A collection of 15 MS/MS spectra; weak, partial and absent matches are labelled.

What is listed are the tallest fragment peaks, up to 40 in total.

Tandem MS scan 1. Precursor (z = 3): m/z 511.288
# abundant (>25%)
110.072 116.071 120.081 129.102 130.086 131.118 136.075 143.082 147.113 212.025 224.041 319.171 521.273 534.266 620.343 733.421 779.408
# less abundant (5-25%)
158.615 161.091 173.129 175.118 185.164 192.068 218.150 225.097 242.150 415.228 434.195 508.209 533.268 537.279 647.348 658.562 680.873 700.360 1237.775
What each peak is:
| m/z | ion |
|---|---|
| 147.113 | y1 +K |
| 521.273 | y4 +C[+71.0371]TV |
| 620.343 | y5 +V |
| 733.421 | y6 +I |
| 415.228 | b4 |
| 700.360 | b7 +IGD |
| 129.102 | y1-H2O |
| 130.086 | y1-NH3 |
Leading candidate: KTANIGDVIVC[+71.0371]TVK (confidence 90%)

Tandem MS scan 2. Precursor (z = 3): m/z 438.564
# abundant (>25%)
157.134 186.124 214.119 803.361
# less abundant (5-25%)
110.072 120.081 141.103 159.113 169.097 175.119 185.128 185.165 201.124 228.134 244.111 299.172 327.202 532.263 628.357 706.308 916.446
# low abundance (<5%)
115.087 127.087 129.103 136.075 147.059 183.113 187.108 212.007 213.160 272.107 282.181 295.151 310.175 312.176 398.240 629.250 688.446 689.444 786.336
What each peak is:
| m/z | ion |
|---|---|
| 175.119 | y1 +R |
| 312.176 | y2 +H |
| 532.263 | y4 +GY |
| 706.308 | y5 +C[+71.0371] |
| 803.361 | y6 +P |
| 916.446 | y7 +I |
| 185.128 | b2 +AL |
| 299.172 | b3 +N |
| 398.240 | b4 +V |
| 295.151 | y2-NH3 |
| 786.336 | y6-NH3 |
| 157.134 | a2 |
| 185.165 | internal VI-CO |
| 186.124 | internal NV-CO |
| 213.160 | internal VI |
| 214.119 | internal NV |
| 228.134 | internal LN |
| 244.111 | internal PC[+71.0371]-CO |
| 272.107 | internal PC[+71.0371] |
| 327.202 | internal LNV |
| 629.250 | internal PC[+71.0371]GYH |
| 110.072 | immonium H |
| 136.075 | immonium Y |
Leading candidate: ALNVIPC[+71.0371]GYHR (confidence 90%)

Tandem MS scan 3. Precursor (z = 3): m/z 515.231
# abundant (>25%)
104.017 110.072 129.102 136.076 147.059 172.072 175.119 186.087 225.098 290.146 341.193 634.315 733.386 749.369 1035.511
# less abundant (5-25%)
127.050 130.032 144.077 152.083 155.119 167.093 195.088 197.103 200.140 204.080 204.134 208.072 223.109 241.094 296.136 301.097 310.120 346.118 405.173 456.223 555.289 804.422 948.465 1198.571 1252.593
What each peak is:
| m/z | ion |
|---|---|
| 175.119 | y1 +R |
| 290.146 | y2 +D |
| 405.173 | y3 +D |
| 634.315 | y5 +TK |
| 733.386 | y6 +V |
| 804.422 | y7 +A |
| 1035.511 | y10 +SGS |
| 1198.571 | y11 +Y |
| 172.072 | b2 +NG |
| 346.118 | b3 +C[+71.0371] |
| 144.077 | a2 |
| 136.076 | immonium Y |
Leading candidate: NGC[+71.0371]YSGSAVTKDDR (confidence 90%)

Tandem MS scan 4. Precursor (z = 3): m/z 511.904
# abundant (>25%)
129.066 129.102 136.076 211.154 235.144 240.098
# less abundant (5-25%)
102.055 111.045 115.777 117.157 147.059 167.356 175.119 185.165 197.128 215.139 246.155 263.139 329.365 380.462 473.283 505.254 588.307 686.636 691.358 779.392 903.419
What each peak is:
| m/z | ion |
|---|---|
| 175.119 | y1 +R |
| 246.155 | y2 +A |
| 473.283 | y4 +NL |
| 588.307 | y5 +D |
| 903.419 | y8 +GEE |
| 240.098 | b2-H2O |
| 102.055 | a1 |
Leading candidate: EQAC[+71.0371]KGEEDNLAR (confidence 90%)

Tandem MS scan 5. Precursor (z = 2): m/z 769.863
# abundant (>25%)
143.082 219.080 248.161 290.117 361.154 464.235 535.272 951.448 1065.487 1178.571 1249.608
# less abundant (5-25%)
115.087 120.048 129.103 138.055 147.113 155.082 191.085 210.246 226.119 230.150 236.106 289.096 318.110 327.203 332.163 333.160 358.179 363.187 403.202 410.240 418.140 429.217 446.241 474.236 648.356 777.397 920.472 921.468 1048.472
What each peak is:
| m/z | ion |
|---|---|
| 147.113 | y1 +K |
| 248.161 | y2 +T |
| 363.187 | y3 +D |
| 464.235 | y4 +T |
| 535.272 | y5 +A |
| 648.356 | y6 +I |
| 777.397 | y7 +E |
| 951.448 | y8 +C[+71.0371] |
| 1065.487 | y9 +N |
| 1178.571 | y10 +L |
| 1249.608 | y11 +A |
| 143.082 | b2 +AA |
| 290.117 | b3 +M[+15.9949] |
| 361.154 | b4 +A |
| 474.236 | b5 +L |
| 129.103 | y1-H2O |
| 230.150 | y2-H2O |
| 226.119 | b3-CH4SO |
| 410.240 | b5-CH4SO |
| 115.087 | a2 |
| 333.160 | a4 |
| 446.241 | a5 |
| 191.085 | internal AM[+15.9949]-CO |
| 219.080 | internal AM[+15.9949] |
| 289.096 | internal NC[+71.0371] |
| 332.163 | internal M[+15.9949]AL |
| 403.202 | internal AM[+15.9949]AL |
| 418.140 | internal NC[+71.0371]E |
Leading candidate: AAM[+15.9949]ALNC[+71.0371]EIATDTK (confidence 90%)

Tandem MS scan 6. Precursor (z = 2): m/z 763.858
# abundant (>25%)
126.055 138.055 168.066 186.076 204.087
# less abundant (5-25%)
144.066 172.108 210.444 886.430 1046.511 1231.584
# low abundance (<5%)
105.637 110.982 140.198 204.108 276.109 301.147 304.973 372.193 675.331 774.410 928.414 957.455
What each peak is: none made
Leading candidate: no peptide assigned

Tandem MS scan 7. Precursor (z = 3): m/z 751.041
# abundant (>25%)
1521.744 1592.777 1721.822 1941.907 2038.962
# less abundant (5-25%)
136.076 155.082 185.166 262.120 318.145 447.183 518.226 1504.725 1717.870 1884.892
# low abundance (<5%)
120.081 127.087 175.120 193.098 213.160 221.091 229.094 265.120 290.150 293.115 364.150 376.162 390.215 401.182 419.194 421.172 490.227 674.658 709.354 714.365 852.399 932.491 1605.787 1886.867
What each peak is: none made
Leading candidate: no peptide assigned

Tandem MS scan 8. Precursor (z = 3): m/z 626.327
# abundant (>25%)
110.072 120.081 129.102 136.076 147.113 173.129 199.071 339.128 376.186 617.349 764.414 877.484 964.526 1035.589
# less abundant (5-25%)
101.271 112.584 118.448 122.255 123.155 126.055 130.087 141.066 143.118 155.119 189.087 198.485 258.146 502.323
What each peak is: none made
Leading candidate: no reliable match

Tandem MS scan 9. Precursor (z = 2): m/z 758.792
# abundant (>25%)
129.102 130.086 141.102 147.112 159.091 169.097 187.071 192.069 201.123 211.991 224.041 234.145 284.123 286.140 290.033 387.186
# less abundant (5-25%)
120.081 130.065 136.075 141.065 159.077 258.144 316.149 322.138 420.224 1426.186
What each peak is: none made
Leading candidate: no confident match

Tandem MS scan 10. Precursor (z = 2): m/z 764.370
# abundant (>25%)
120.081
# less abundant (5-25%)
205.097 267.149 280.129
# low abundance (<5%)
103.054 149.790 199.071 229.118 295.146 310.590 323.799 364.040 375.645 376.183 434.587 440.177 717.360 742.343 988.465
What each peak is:
| m/z | ion |
|---|---|
| 280.129 | y3 +FGG |
| 988.465 | b10 |
| 199.071 | b2-H2O |
| 742.343 | b8-H2O |
| 205.097 | internal FG |
| 229.118 | internal LD |
| 267.149 | internal FF-CO |
| 295.146 | internal FF |
| 120.081 | immonium F |
Leading candidate: ESSTAGNILDLFFGG (confidence 60%)

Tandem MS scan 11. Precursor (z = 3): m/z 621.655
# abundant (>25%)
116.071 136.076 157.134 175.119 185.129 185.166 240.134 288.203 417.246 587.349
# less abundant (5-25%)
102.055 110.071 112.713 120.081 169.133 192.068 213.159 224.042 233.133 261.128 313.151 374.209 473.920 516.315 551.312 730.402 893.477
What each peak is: none made
Leading candidate: none found

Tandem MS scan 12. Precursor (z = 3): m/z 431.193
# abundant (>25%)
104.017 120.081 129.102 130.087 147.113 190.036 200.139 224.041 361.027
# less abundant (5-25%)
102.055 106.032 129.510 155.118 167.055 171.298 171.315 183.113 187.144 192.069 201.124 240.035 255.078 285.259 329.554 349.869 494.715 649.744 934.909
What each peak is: none made
Leading candidate: no confident match

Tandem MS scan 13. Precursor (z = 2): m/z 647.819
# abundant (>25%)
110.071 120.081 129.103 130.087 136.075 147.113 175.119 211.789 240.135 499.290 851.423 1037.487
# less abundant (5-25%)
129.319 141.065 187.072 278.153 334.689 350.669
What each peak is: none made
Leading candidate: none found

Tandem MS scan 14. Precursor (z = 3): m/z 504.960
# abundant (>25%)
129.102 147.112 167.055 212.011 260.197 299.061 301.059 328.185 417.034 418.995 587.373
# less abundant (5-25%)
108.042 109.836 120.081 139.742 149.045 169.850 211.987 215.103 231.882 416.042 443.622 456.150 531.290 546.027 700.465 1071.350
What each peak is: none made
Leading candidate: unidentified

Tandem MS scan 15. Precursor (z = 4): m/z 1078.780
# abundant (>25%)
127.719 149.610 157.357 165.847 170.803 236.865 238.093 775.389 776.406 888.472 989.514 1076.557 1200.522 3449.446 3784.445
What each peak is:
| m/z | ion |
|---|---|
| 775.389 | y7 |
| 888.472 | y8 +I |
| 989.514 | y9 +T |
| 1076.557 | y10 +S |
Leading candidate: TTDVTGIIHLPEGVEMVMPGDNTEMNVELISTIAIEEGTR (confidence 60%)

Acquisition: The sample material stems from Bacillus subtilis subsp. subtilis str. 168. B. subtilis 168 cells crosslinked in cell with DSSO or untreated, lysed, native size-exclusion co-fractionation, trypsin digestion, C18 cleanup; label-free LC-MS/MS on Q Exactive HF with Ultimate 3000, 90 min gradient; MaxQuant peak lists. Cleavage enzyme: trypsin.